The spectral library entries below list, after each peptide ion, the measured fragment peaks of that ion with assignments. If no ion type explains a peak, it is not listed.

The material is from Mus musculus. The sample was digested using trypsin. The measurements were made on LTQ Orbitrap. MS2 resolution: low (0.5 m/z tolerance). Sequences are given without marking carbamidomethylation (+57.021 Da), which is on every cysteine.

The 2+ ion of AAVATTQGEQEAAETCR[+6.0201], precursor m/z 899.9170
> 341.22[12] "y(2)"
> 442.32[100] "y(3)"
> 553.42[16] "y(4)-H2O"
> 571.22[91] "y(4)"
> 624.32[12] "y(5)-H2O"
> 642.54[53] "y(5)"
> 713.49[49] "y(6)"
> 779.49[18] "y(14)(2+)"
> 811.46[12] "b(9)-H2O"
> 829.34[27] "b(9)"
> 842.35[30] "y(7)"
> 891.00[20] "precursor-H2O(2+)"
> 939.39[11] "b(10)-H2O"
> 957.58[15] "b(10)"
> 970.66[27] "y(8)"
> 1068.51[13] "b(11)-H2O"
> 1086.52[19] "b(11)"
> 1099.43[10] "y(9)"
> 1138.65[11] "y(10)-H2O"
> 1139.77[9] "y(10)-H2O+i"
> 1156.58[100] "y(10)"
> 1210.60[23] "b(13)-H2O"
> 1228.57[61] "b(13)"
> 1284.69[36] "y(11)"
> 1339.55[17] "b(14)-H2O"
> 1357.48[81] "b(14)"
> 1385.59[42] "y(12)"
> 1440.72[10] "b(15)-H2O"
> 1486.69[27] "y(13)"
> 1600.59[7] "b(16)-H2O"
Match probability: 99%